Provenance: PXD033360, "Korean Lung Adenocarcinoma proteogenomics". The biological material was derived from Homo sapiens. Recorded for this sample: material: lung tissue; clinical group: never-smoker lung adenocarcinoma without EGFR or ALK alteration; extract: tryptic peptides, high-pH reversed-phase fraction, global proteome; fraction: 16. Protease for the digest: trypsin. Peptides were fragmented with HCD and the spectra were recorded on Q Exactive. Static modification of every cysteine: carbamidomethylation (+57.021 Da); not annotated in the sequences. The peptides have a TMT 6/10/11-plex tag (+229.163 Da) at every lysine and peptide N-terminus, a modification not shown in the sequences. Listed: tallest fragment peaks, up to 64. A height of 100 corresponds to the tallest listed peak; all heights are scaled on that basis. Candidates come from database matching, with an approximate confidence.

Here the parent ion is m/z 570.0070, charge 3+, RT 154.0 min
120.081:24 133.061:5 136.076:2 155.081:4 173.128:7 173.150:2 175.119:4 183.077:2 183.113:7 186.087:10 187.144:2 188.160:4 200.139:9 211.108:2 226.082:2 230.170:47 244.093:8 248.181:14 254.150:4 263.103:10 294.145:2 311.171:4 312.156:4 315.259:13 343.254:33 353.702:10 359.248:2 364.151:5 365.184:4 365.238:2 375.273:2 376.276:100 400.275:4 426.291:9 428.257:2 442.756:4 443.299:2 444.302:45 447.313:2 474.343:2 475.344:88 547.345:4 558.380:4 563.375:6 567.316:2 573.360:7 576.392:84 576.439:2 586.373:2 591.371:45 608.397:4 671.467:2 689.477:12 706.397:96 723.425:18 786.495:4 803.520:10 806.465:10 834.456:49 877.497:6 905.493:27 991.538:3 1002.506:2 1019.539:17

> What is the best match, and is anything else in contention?
1. ITFDQANLTVK, probability 99%

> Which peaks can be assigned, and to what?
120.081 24 immonium F
133.061 5 n/a
136.076 2 n/a
155.081 4 n/a
173.128 7 n/a
173.150 2 n/a
175.119 4 n/a
183.077 2 n/a
183.113 7 n/a
186.087 10 AN internal
187.144 2 n/a
188.160 4 n/a
200.139 9 n/a
211.108 2 n/a
226.082 2 n/a
230.170 47 cleaved tag
244.093 8 DQ internal
248.181 14 n/a
254.150 4 n/a
263.103 10 FD internal
294.145 2 n/a
311.171 4 n/a
312.156 4 n/a
315.259 13 a1
343.254 33 b1
353.702 10 n/a
359.248 2 y1-NH3
364.151 5 TFD internal
365.184 4 n/a
365.238 2 n/a
375.273 2 n/a
376.276 100 y1
400.275 4 n/a
426.291 9 b2-H2O
428.257 2 n/a
442.756 4 n/a
443.299 2 n/a
444.302 45 b2
447.313 2 n/a
474.343 2 n/a
475.344 88 y2
547.345 4 n/a
558.380 4 y3-H2O
563.375 6 a3
567.316 2 n/a
573.360 7 b3-H2O
576.392 84 y3
576.439 2 n/a
586.373 2 n/a
591.371 45 b3
608.397 4 n/a
671.467 2 y4-H2O
689.477 12 y4
706.397 96 b4
723.425 18 n/a
786.495 4 y5-NH3
803.520 10 y5
806.465 10 a5
834.456 49 b5
877.497 6 a6
905.493 27 b6
991.538 3 a7
1002.506 2 b7-NH3
1019.539 17 b7

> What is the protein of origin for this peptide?
Galectin-1 (LGALS1, P09382), residues 90 to 100.